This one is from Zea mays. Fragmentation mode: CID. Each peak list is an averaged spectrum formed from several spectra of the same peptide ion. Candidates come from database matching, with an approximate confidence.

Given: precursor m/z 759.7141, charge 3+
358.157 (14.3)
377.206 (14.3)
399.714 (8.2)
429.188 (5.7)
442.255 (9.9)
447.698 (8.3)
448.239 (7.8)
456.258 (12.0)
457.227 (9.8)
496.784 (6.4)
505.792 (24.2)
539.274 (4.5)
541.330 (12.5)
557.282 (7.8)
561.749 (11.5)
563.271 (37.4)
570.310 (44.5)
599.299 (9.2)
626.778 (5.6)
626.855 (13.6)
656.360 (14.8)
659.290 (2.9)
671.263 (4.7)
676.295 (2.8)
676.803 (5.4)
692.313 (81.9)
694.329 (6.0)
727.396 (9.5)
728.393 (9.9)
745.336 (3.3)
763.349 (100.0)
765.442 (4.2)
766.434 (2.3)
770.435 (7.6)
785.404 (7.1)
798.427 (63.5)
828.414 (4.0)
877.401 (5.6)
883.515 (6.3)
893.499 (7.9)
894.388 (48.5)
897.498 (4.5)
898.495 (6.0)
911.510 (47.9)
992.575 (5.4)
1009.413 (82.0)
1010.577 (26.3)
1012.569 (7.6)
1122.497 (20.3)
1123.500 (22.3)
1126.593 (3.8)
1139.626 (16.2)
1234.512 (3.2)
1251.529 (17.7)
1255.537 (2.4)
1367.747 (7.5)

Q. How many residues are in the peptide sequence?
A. The peptide has 21 residues.

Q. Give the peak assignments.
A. 377.206 [y3+], 448.239 [y4+], 563.271 [y5+], 692.313 [y6+], 763.349 [y7+], 442.255 [b4+], 541.330 [b5+], 656.360 [b6+], 727.396 [b7+], 798.427 [b8+], 911.510 [b9+], 1010.577 [b10+], 1139.626 [b11+], 1367.747 [b13+], 745.336 [y7-H2O+], 893.499 [b9-H2O+], 992.575 [b10-H2O+], 770.435 [a8+], 883.515 [a9+], 358.157 [ELD internal], 457.227 [VELD internal]

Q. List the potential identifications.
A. {"LQSLVDAALVELDM[Oxidation]AEDATTR": "99%"}

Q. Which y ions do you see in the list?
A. y3, y4, y5, y6 and y7.

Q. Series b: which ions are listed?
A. b4, b5, b6, b7, b8, b9, b10, b11 and b13.

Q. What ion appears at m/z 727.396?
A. m/z 727.396 = b7+; the first 7 residues (LQSLVDA), charge 1+.